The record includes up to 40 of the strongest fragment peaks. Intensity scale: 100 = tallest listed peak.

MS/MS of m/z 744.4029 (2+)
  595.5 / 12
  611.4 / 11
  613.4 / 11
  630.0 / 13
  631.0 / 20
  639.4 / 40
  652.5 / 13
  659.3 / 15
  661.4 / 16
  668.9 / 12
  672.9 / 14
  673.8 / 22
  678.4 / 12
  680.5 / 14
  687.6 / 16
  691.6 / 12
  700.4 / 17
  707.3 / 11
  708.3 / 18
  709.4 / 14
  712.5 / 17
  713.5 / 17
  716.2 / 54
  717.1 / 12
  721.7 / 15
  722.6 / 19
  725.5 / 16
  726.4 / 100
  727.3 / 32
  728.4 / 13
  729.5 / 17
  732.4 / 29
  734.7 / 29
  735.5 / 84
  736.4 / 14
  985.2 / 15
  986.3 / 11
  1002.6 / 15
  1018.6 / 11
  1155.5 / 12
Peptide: GLVAEEDLQSLSVK
Confidence: 0.45
Measured neutral mass: 1486.791 Da
Peaks accounted for:
661.4: y6
716.2: y13++
735.5: parent-H2O++
1018.6: y9
1155.5: b11

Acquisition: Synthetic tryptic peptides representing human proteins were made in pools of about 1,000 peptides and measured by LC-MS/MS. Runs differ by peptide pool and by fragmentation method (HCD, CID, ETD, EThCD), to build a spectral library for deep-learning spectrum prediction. Recorded for this sample: run type: standard; material: synthetic tryptic peptide pool. Spectra from Orbitrap Fusion ETD, fragmentation method CID. Fragment masses are of low resolution, good to about 0.5 m/z. Material: synthetic peptides.